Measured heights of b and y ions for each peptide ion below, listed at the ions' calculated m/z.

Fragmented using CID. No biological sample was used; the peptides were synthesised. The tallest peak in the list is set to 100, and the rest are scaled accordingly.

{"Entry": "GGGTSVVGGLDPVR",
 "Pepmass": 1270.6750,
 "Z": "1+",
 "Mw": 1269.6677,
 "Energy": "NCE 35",
 "mz_array": [371.240, 486.267, 558.288, 599.351, 656.373, 713.394, 785.415, 812.462, 900.442, 911.531, 997.495, 998.563, 1096.563, 1099.611, 1156.632, 1213.654],
 "intensity_array": [100.0, 3.2, 1.6, 1.4, 4.0, 4.3, 2.6, 7.4, 9.2, 5.5, 0.6, 8.1, 7.1, 4.3, 26.5, 3.6],
 "label": ["y3", "y4", "b7", "y5", "y6", "y7", "b10", "y8", "b11", "y9", "b12", "y10", "b13", "y11", "y12", "y13"]}

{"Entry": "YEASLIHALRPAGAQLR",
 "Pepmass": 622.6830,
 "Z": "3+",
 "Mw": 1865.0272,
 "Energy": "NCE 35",
 "mz_array": [175.119, 244.153, 272.664, 288.203, 293.113, 356.709, 364.150, 416.262, 434.759, 443.227, 451.182, 487.299, 491.301, 526.820, 544.320, 564.266, 577.819, 595.349, 615.357, 626.346, 651.891, 661.864, 677.350, 690.375, 708.433, 712.410, 725.894, 751.949, 787.468, 814.409, 846.465, 851.989, 868.511, 885.446, 998.531, 1052.632, 1154.632, 1450.780],
 "intensity_array": [0.1, 0.1, 0.1, 0.3, 10.5, 0.6, 3.9, 0.1, 7.0, 0.1, 1.1, 0.3, 6.8, 13.8, 0.6, 1.9, 10.0, 20.3, 0.4, 0.1, 20.4, 0.3, 1.4, 0.4, 14.4, 10.2, 0.1, 27.7, 100.0, 2.9, 0.2, 10.6, 0.4, 2.1, 1.2, 0.1, 0.4, 0.1],
 "label": ["y1", "y4(2+)", "y5(2+)", "y2", "b2", "y7(2+)", "b3", "y3", "y8(2+)", "b8(2+)", "b4", "y4", "y9(2+)", "y10(2+)", "y5", "b5", "b10(2+)", "y11(2+)", "y6", "b11(2+)", "y12(2+)", "b12(2+)", "b6", "b13(2+)", "y13(2+)", "y7", "b14(2+)", "y14(2+)", "y15(2+)", "b7", "b16(2+)", "y16(2+)", "y8", "b8", "b9", "y10", "b10", "b14"]}

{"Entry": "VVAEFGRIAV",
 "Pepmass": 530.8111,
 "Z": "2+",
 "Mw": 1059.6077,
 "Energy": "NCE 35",
 "mz_array": [189.123, 199.144, 258.169, 270.181, 302.207, 380.211, 396.224, 399.224, 436.753, 458.309, 472.272, 515.330, 546.292, 603.314, 662.398, 759.415, 791.441, 862.478, 872.499, 943.536, 961.547],
 "intensity_array": [5.1, 10.2, 0.6, 6.4, 2.4, 3.1, 2.5, 39.7, 15.0, 23.0, 100.0, 16.9, 4.0, 1.9, 14.2, 3.1, 6.8, 28.6, 14.6, 14.5, 1.3],
 "label": ["y2", "b2", "y5(2+)", "b3", "y3", "b7(2+)", "y7(2+)", "b4", "b8(2+)", "y4", "b9(2+)", "y5", "b5", "b6", "y6", "b7", "y7", "y8", "b8", "b9", "y9"]}

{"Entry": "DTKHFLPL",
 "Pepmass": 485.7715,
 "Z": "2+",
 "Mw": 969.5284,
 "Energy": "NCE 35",
 "mz_array": [217.082, 229.155, 313.687, 315.156, 342.239, 345.177, 371.698, 377.734, 420.224, 489.307, 626.366, 629.304, 742.388, 754.461, 839.441, 855.509],
 "intensity_array": [0.7, 81.2, 1.3, 0.4, 8.4, 0.4, 2.1, 2.6, 10.7, 0.1, 6.2, 6.9, 100.0, 3.2, 0.7, 0.2],
 "label": ["b2", "y2", "y5(2+)", "b5(2+)", "y3", "b3", "b6(2+)", "y6(2+)", "b7(2+)", "y4", "y5", "b5", "b6", "y6", "b7", "y7"]}

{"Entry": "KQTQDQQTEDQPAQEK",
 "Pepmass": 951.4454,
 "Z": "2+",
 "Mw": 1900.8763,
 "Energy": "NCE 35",
 "mz_array": [276.155, 358.208, 404.214, 475.251, 572.304, 601.294, 665.797, 700.362, 729.353, 813.871, 815.389, 823.369, 857.411, 878.393, 887.398, 944.432, 1045.480, 1087.501, 1173.538, 1202.528, 1301.597, 1330.587, 1416.624, 1427.640, 1498.677, 1544.682, 1626.735, 1645.730, 1755.778, 1773.789],
 "intensity_array": [1.3, 1.8, 3.5, 6.6, 50.8, 22.1, 2.1, 23.3, 4.4, 5.4, 16.1, 7.9, 5.1, 11.6, 30.2, 4.3, 19.1, 15.5, 6.0, 100.0, 26.0, 47.0, 18.9, 1.3, 11.0, 7.3, 7.8, 11.5, 1.1, 0.8],
 "label": ["y2", "b3", "y3", "y4", "y5", "b5", "b11(2+)", "y6", "b6", "b14(2+)", "y7", "y14(2+)", "b7", "b15(2+)", "y15(2+)", "y8", "y9", "b9", "y10", "b10", "y11", "b11", "y12", "b12", "b13", "y13", "b14", "y14", "b15", "y15"]}

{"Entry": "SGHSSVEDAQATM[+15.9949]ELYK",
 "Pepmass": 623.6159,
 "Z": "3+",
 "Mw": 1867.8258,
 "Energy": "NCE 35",
 "mz_array": [185.079, 212.134, 276.655, 282.120, 310.176, 350.173, 369.152, 400.697, 423.260, 435.683, 436.215, 456.184, 499.712, 500.244, 535.231, 535.763, 552.303, 555.252, 585.755, 593.276, 659.272, 684.295, 699.338, 707.332, 723.794, 750.848, 780.336, 794.364, 799.322, 800.386, 861.867, 862.893, 870.359, 871.423, 891.404, 998.417, 999.482, 1069.454, 1070.519, 1170.502, 1185.546, 1317.538],
 "intensity_array": [0.5, 1.3, 1.2, 3.1, 25.2, 1.7, 3.7, 18.5, 10.8, 79.1, 79.1, 5.2, 58.9, 76.6, 90.4, 90.4, 15.5, 11.0, 25.6, 18.1, 30.7, 10.8, 24.3, 1.2, 7.1, 0.7, 80.1, 1.6, 19.3, 91.9, 100.0, 24.9, 33.0, 87.2, 1.2, 19.3, 25.3, 4.0, 2.2, 0.2, 0.6, 0.2],
 "label": ["b4(2+)", "y3(2+)", "y4(2+)", "b3", "y2", "y5(2+)", "b4", "y6(2+)", "y3", "b9(2+)", "y7(2+)", "b5", "b10(2+)", "y8(2+)", "b11(2+)", "y9(2+)", "y4", "b6", "b12(2+)", "y10(2+)", "b13(2+)", "b7", "y5", "y12(2+)", "b14(2+)", "y13(2+)", "b15(2+)", "y14(2+)", "b8", "y6", "b16(2+)", "y15(2+)", "b9", "y7", "y16(2+)", "b10", "y8", "b11", "y9", "b12", "y10", "b13"]}